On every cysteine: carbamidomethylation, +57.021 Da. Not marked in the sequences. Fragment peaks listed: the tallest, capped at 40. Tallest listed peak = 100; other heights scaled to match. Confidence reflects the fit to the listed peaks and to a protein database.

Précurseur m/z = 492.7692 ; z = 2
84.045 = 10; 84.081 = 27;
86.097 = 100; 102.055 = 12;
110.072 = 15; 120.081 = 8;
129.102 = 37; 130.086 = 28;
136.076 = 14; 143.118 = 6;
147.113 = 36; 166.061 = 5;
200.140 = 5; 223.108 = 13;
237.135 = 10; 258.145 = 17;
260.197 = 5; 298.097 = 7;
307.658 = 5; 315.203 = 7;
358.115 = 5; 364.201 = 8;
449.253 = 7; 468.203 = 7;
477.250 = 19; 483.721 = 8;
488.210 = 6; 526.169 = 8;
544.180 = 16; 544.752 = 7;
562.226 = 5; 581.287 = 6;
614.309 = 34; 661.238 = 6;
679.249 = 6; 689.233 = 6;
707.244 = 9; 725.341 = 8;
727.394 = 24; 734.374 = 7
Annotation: y1 +K (147.113), y2 +I (260.197), y4 +CG (477.250), y5 +H (614.309), y5++ (307.658), y6 +L (727.394), y6++ (364.201), y8++ +GL (449.253), b3 +SGL (258.145), b7 (725.341), y1-H2O (129.102), y1-NH3 (130.086), int(HC) (298.097), int(LHCG) (468.203), Imm-K-NH3 (84.081), Imm-L/I (86.097), Imm-H (110.072)
Peptide candidates:
  SGLLHCGIK	0.99
Modified residues: only the fixed ones | Calculated monoisotopic mass: 983.5222 Da | Precursor mass error: +1.6 ppm | Intensity explained: 68% | Observed mass: 983.524 Da | Order not shown by the fragments: G2-L3, C6-G7

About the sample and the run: Organism: Borreliella burgdorferi.